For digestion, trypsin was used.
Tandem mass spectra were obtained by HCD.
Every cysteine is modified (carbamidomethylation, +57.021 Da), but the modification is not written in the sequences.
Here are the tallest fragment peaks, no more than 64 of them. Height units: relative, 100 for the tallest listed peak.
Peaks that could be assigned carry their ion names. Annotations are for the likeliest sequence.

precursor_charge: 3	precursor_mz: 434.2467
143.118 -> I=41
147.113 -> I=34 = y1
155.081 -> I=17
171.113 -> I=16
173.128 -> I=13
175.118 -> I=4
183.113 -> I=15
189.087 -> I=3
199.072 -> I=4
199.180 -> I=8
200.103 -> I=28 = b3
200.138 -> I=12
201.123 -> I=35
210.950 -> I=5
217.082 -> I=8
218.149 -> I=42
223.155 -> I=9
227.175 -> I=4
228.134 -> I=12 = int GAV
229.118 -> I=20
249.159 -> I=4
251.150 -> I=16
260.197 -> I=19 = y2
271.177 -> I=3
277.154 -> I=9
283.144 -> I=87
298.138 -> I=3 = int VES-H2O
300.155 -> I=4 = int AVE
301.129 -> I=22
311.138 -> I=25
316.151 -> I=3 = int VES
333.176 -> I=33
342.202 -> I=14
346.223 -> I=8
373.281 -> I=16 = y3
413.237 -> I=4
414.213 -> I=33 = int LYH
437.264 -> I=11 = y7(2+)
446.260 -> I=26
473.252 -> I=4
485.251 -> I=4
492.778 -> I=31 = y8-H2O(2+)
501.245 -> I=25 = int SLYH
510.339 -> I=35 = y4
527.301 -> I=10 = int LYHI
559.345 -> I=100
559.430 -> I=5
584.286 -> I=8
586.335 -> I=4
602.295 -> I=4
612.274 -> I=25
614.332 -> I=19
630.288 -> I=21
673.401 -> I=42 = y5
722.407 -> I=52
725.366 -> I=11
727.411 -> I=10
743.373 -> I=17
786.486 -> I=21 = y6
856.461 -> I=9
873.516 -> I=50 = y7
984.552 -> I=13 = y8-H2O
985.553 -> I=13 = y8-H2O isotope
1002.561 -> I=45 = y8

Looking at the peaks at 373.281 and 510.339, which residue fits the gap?
The interval measures 137.058 and matches histidine (H), residue mass 137.059.

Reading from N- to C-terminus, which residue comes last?
The residue is lysine (K).

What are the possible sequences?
{"AGAVESLYHILK": 0.99}
Probably mixed in: FYLIDAK/2 at m/z 435.24, with 218.149 [y2], 311.138 [b2], 333.176 [y3], 446.260 [y4], 559.345 [y5], 722.407 [y6]